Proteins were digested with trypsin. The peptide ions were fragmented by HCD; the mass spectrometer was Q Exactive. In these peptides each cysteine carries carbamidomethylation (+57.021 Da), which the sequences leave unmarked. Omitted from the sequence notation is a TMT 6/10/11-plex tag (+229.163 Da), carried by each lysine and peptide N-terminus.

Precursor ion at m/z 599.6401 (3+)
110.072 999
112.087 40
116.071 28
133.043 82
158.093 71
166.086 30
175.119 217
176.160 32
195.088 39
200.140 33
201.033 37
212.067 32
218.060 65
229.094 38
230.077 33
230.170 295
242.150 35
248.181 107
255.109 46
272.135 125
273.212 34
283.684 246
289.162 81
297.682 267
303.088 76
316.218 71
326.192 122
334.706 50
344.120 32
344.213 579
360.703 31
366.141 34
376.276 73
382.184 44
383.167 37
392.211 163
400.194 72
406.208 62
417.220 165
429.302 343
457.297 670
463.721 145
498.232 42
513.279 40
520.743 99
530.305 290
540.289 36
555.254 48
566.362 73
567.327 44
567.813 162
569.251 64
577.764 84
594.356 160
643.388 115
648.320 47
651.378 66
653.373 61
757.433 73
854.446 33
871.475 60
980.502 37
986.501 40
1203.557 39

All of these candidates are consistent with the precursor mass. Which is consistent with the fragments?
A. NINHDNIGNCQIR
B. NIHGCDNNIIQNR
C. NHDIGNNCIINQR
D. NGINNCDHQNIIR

(B)
Number of matched b and y ions: 3 for A, 19 for B, 6 for C and 4 for D.

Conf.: near certain
Annotated peaks:
175.119,y(1)
289.162,y(2)
417.220,y(3)
530.305,y(4)
643.388,y(5)
757.433,y(6)
871.475,y(7)
986.501,y(8)
1203.557,y(10)
344.213,b(1)
457.297,b(2)
594.356,b(3)
297.682,b(3) 2+
651.378,b(4)
326.192,b(4) 2+
406.208,b(5) 2+
463.721,b(6) 2+
520.743,b(7) 2+
577.764,b(8) 2+
158.093,y(1)-NH3
272.135,y(2)-NH3
400.194,y(3)-NH3
513.279,y(4)-NH3
854.446,y(7)-NH3
569.251,b(8)-NH3 2+
316.218,a(1)
429.302,a(2)
566.362,a(3)
195.088,int. HG
218.060,int. GC
229.094,int. NN
230.077,int. DN
242.150,int. IQ
344.120,int. DNN
110.072,immonium H
112.087,immonium R-NH3
133.043,immonium C(cam)
230.170,intact tag